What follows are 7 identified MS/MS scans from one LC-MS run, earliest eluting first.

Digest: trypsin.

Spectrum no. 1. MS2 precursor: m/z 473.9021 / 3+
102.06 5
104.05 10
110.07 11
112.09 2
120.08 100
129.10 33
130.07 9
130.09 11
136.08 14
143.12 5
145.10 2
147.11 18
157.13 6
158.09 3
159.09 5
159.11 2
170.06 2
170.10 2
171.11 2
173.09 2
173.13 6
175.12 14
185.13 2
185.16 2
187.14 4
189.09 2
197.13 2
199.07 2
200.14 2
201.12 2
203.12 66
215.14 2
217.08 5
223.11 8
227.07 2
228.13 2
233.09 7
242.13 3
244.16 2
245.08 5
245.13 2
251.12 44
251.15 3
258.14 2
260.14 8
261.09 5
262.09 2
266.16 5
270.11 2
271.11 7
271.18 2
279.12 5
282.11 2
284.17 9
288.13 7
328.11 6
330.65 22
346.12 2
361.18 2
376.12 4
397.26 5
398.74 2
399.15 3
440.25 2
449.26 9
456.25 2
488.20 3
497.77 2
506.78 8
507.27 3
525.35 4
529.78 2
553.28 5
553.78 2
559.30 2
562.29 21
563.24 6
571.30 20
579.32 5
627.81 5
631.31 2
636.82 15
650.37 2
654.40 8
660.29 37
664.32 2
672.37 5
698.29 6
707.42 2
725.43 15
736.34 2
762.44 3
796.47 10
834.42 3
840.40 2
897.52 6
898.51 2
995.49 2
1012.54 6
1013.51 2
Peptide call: FMEDTAAEKLHK
Conf.: 99%
Could also be: -
PTMs: none
Molecular formula: C62H98N16O20S
Matched intensity: 57%
Protein: Aminoacylase-1 (ACY1, Q03154)
Residues the ladder does not order: A7-E8
Peak labels: 102.06: immonium E, 104.05: immonium M, 110.07: immonium H, 120.08: immonium F, 129.10: y1-H2O, 130.09: y1-NH3, 145.10: int. TA-CO, 147.11: y1, 173.09: int. TA, 189.09: int. DT-CO, 199.07: int. DT-H2O, 217.08: int. DT, 227.07: int. ED-H2O, 233.09: int. ME-CO, 245.08: int. ED, 251.12: a2, 251.15: int. LH, 258.14: int. EK, 261.09: int. ME, 266.16: y2-H2O, 279.12: b2, 284.17: y2, 328.11: int. EDT-H2O, 346.12: int. EDT, 376.12: int. MED, 397.26: y3, 398.74: y7²⁺, 440.25: y8-H2O²⁺, 449.26: y8²⁺, 497.77: y9-H2O²⁺, 506.78: y9²⁺, 525.35: y4, 562.29: y10-H2O²⁺, 571.30: y10²⁺, 627.81: y11-H2O²⁺, 636.82: y11²⁺, 707.42: y6-H2O, 725.43: y6, 796.47: y7, 897.52: y8, 1012.54: y9

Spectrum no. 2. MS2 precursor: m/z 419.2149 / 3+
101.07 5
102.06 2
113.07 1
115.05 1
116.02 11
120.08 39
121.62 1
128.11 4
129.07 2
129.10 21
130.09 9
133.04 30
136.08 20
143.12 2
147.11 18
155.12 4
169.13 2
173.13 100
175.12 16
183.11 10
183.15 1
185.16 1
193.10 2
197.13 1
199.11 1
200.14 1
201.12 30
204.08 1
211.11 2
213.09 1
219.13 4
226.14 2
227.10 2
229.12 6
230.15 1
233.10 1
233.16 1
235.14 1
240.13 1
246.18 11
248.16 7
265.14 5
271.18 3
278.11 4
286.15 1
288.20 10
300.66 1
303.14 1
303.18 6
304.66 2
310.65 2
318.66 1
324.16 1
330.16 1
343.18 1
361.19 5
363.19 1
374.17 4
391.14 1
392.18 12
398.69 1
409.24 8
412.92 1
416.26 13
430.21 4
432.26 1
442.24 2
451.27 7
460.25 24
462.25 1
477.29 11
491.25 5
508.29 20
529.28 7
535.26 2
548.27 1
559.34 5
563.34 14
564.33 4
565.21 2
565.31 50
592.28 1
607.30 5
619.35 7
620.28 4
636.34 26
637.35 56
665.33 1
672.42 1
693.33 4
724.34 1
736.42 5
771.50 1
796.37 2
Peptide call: KTMVC(cam)AGGYIR
Conf.: 99%
Could also be: -
PTMs: carbamidomethylation on C5
Molecular formula: C53H90N16O15S2
Matched intensity: 31%
Protein: Chymotrypsin-like elastase family member 3A (CELA3A, P09093)
Residues the ladder does not order: K1-T2
Peak labels: 133.04: immonium C(cam), 136.08: immonium Y, 175.12: y1, 226.14: y3²⁺, 230.15: b2, 271.18: y2-NH3, 278.11: int. GGY, 288.20: y2, 310.65: b5²⁺, 343.18: b3-H2O, 361.19: b3, 391.14: int. MVC(cam), 398.69: y7²⁺, 432.26: a4, 442.24: b4-H2O, 451.27: y3, 460.25: b4, 508.29: y4, 548.27: y5-NH3, 565.31: y5, 636.34: y6, 796.37: y7

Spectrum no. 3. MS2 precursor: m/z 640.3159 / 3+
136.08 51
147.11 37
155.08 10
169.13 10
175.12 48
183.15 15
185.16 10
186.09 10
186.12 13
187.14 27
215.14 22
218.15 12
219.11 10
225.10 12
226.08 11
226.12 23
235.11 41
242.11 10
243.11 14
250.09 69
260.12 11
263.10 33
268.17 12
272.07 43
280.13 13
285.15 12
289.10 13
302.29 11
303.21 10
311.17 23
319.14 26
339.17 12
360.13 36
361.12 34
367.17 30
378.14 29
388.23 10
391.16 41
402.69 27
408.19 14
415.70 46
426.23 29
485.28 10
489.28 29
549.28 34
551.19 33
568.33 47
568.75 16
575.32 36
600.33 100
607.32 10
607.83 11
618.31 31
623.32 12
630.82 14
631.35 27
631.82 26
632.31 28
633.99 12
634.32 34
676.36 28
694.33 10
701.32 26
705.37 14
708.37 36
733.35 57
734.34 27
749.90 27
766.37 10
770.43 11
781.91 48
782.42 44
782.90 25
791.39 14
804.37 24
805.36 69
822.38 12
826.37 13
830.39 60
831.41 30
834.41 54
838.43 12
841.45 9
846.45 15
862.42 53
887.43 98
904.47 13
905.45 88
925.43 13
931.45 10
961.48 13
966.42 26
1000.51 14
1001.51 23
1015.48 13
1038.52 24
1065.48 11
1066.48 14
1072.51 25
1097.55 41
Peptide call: QGTNGVHGAPLGPDETAAAR
Conf.: 99%
Could also be: -
PTMs: none
Molecular formula: C79H127N27O29
Matched intensity: 29%
Residues the ladder does not order: Q1-G2, T3-H7, G8-A9
Peak labels: 175.12: y1, 186.09: b2, 226.12: int. GAP, 268.17: int. PLG, 367.17: y7²⁺, 388.23: y4, 402.69: b9-H2O²⁺, 415.70: y8²⁺, 489.28: y5, 549.28: y11²⁺, 618.31: y6, 634.32: p-H2O³⁺, 694.33: b7, 733.35: y7, 766.37: b16²⁺, 804.37: b9-H2O, 805.36: b9-NH3, 822.38: b9, 830.39: y8, 887.43: y9, 1000.51: y10, 1015.48: b11-NH3, 1072.51: b12-NH3, 1097.55: y11

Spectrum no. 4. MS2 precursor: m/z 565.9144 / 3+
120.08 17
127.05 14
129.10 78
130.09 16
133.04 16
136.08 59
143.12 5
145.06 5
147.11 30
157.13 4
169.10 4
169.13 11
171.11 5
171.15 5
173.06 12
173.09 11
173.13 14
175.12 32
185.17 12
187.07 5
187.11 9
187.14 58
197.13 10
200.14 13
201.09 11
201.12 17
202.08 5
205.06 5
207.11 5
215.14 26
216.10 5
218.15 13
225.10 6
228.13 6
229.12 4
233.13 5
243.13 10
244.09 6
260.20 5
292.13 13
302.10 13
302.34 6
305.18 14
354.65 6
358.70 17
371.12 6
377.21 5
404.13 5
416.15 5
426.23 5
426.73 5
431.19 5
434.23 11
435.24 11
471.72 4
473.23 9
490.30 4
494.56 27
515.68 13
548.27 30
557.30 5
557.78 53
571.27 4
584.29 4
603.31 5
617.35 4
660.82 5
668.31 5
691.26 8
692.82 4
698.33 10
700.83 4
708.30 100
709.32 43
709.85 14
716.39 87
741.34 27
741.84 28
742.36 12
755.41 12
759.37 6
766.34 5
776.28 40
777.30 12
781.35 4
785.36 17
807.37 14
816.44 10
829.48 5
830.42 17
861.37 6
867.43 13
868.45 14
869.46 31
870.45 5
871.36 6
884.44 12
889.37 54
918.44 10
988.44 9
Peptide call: GDTSHYDLVC(cam)NESAK
Conf.: 99%
Could also be: -
PTMs: carbamidomethylation on C10
Molecular formula: C69H106N20O28S
Matched intensity: 37%
Residues the ladder does not order: G1-D2, T3-S4, H5-D7
Peak labels: 129.10: y1-H2O, 130.09: y1-NH3, 133.04: immonium C(cam), 136.08: immonium Y, 145.06: a2, 147.11: y1, 173.06: b2, 200.14: y2-H2O, 201.12: y2-NH3, 218.15: y2, 305.18: y3, 354.65: y6²⁺, 404.13: int. C(cam)NE, 434.23: y4, 548.27: y5, 668.31: y11²⁺, 691.26: y6-NH3, 708.30: y6, 776.28: b7, 807.37: y7, 861.37: a8, 871.36: b8-H2O, 889.37: b8, 988.44: b9

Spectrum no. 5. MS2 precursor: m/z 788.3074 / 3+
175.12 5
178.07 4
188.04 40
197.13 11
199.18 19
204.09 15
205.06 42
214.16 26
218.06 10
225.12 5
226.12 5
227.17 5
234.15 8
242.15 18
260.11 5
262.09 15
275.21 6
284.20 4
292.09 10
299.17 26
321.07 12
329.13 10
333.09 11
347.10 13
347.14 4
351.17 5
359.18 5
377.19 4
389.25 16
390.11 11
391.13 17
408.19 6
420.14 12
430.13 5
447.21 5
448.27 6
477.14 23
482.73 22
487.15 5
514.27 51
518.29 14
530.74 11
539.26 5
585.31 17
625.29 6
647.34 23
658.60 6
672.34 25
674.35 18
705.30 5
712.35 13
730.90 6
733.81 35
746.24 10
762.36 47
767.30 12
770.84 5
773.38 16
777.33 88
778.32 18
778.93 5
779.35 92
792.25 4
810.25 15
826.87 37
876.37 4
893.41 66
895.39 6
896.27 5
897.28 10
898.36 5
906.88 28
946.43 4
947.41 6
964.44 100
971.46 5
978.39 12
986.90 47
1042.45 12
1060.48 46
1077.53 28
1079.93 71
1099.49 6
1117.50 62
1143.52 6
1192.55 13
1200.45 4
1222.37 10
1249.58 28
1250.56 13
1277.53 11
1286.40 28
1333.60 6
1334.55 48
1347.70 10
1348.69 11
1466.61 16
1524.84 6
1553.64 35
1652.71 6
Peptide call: GM(ox)GEC(cam)C(cam)VSGC(cam)GDIAMDEENKK
Conf.: 99%
Could also be: -
PTMs: oxidation on M2, carbamidomethylation on C5, carbamidomethylation on C6 and carbamidomethylation on C10
Molecular formula: C89H147N27O38S5
Matched intensity: 54%
Residues the ladder does not order: G1-M2
Peak labels: 205.06: b2, 218.06: int. GC(cam), 260.11: int. C(cam)V, 262.09: b3, 275.21: y2, 321.07: int. C(cam)C(cam), 333.09: int. C(cam)GD, 347.10: int. GEC(cam), 389.25: y3, 390.11: int. GC(cam)GD, 391.13: b4, 420.14: int. C(cam)C(cam)V, 447.21: y7²⁺, 482.73: y8²⁺, 518.29: y4, 530.74: y9-NH3²⁺, 539.26: y9²⁺, 625.29: y11²⁺, 647.34: y5, 705.30: y12²⁺, 733.81: y13²⁺, 762.36: y6, 777.33: y14²⁺, 792.25: b7-H2O, 810.25: b7, 826.87: y15²⁺, 876.37: y7-NH3, 893.41: y7, 897.28: b8, 898.36: y16-NH3²⁺, 906.88: y16²⁺, 946.43: y8-H2O, 947.41: y8-NH3, 964.44: y8, 978.39: y17-NH3²⁺, 986.90: y17²⁺, 1077.53: y9, 1079.93: y19²⁺, 1192.55: y10, 1249.58: y11, 1286.40: b12, 1466.61: y13, 1553.64: y14, 1652.71: y15

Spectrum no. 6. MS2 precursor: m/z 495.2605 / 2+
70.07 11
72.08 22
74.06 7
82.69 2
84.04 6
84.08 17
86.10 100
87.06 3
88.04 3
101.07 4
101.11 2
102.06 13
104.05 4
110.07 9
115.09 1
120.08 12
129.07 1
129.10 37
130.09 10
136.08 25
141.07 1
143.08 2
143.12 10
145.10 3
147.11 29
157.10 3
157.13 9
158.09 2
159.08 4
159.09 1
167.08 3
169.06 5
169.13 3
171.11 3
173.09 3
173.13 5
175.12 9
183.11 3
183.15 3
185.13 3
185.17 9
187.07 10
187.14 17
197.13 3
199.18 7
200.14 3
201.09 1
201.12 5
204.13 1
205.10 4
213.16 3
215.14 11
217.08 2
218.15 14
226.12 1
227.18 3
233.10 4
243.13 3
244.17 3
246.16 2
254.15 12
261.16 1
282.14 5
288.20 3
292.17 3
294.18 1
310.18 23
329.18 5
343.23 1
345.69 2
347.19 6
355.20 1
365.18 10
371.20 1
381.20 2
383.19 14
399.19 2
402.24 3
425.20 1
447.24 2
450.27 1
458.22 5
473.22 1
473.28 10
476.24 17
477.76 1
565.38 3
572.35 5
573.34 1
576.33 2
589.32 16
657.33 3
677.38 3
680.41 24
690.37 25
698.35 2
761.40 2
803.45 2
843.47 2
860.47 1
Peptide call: EGITLEEAK
Conf.: 99%
Could also be: -
PTMs: none
Molecular formula: C42H72N10O17
Matched intensity: 50%
Residues the ladder does not order: none
Peak labels: 74.06: immonium T, 84.04: immonium E-H2O, 84.08: immonium K-NH3, 86.10: immonium L/I, 101.11: immonium K, 102.06: a1, 129.10: y1-H2O, 130.09: y1-NH3, 147.11: y1, 159.08: a2, 169.06: b2-H2O, 187.07: b2, 200.14: y2-H2O, 201.12: y2-NH3, 218.15: y2, 282.14: b3-H2O, 329.18: y3-H2O, 345.69: y6²⁺, 347.19: y3, 383.19: b4-H2O, 458.22: y4-H2O, 473.22: int. TLEE, 476.24: y4, 589.32: y5, 690.37: y6, 803.45: y7, 860.47: y8

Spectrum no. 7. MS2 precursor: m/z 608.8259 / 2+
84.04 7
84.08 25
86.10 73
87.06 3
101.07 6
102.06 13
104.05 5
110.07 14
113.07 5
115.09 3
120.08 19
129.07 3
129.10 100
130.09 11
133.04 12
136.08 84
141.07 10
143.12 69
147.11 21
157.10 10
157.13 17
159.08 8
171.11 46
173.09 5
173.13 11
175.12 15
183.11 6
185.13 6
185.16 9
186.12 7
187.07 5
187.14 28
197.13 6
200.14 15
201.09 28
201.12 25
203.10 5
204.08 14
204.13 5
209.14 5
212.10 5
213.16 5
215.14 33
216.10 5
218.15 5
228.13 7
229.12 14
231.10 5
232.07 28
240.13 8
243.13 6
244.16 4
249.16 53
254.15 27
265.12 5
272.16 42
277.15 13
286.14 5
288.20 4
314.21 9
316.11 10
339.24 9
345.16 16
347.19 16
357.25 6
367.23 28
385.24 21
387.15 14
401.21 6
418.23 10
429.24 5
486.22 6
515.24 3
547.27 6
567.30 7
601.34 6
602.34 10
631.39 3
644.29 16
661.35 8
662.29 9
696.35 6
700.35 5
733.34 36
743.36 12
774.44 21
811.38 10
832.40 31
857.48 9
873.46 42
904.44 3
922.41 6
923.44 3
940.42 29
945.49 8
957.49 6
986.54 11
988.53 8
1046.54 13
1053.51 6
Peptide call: AVTLVADEAKEA
Conf.: 99%
Could also be: -
PTMs: none
Molecular formula: C52H89N13O20
Matched intensity: 37%
Residues the ladder does not order: A1-V2, K10-A12
Peak labels: 84.04: immonium E-H2O, 84.08: immonium K-NH3, 86.10: immonium L/I, 102.06: immonium E, 143.12: a2, 171.11: b2, 201.09: y2-H2O, 244.16: a3, 254.15: b3-H2O, 272.16: b3, 286.14: int. VAD, 314.21: int. VTL, 316.11: int. ADE, 347.19: y3, 357.25: a4, 367.23: b4-H2O, 385.24: b4, 418.23: y4, 547.27: y5, 644.29: y6-H2O, 662.29: y6, 733.34: y7, 832.40: y8, 945.49: y9, 1046.54: y10